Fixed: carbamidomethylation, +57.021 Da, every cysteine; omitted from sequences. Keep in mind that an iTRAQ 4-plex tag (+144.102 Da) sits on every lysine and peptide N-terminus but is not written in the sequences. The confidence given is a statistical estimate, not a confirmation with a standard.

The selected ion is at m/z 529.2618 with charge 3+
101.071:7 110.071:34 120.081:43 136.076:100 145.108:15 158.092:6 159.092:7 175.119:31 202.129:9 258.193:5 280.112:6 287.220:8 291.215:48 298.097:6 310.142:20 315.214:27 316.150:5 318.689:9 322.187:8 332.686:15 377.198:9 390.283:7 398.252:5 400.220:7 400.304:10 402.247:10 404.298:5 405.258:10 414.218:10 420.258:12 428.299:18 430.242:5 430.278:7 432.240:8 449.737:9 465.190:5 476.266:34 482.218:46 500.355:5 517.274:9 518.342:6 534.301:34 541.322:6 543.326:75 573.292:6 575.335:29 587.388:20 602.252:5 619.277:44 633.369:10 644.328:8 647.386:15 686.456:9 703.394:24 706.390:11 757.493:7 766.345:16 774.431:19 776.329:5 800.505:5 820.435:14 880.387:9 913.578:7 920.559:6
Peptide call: GLIDYNFHCFR (99%)
Modified residues: only the fixed ones | Theoretical neutral mass: 1584.7629 Da | Bonds covered: 10 of 10 | Order taken from the database: none
Peak annotations:
101.071 7 ?
110.071 34 imm(H)
120.081 43 imm(F)
136.076 100 imm(Y)
145.108 15 cleaved tag
158.092 6 y1-NH3
159.092 7 ?
175.119 31 y1
202.129 9 b1
258.193 5 ?
280.112 6 ?
287.220 8 a2
291.215 48 ?
298.097 6 HC internal
310.142 20 y4^2+
315.214 27 b2
316.150 5 ?
318.689 9 ?
322.187 8 y2
332.686 15 ?
377.198 9 ?
390.283 7 ?
398.252 5 ?
400.220 7 ?
400.304 10 a3
402.247 10 ?
404.298 5 ?
405.258 10 ?
414.218 10 ?
420.258 12 ?
428.299 18 b3
430.242 5 ?
430.278 7 ?
432.240 8 ?
449.737 9 ?
465.190 5 y3-NH3
476.266 34 ?
482.218 46 y3
500.355 5 ?
517.274 9 ?
518.342 6 ?
534.301 34 ?
541.322 6 ?
543.326 75 b4
573.292 6 ?
575.335 29 ?
587.388 20 ?
602.252 5 y4-NH3
619.277 44 y4
633.369 10 ?
644.328 8 ?
647.386 15 ?
686.456 9 ?
703.394 24 ?
706.390 11 b5
757.493 7 ?
766.345 16 y5
774.431 19 ?
776.329 5 ?
800.505 5 ?
820.435 14 b6
880.387 9 y6
913.578 7 ?
920.559 6 ?

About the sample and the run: Sample from Mus musculus. Recorded for this sample: material: sperm; itraq mix: Cmtm4 knockout and wild type. Proteins were subjected to digestion with trypsin. Run on Q Exactive.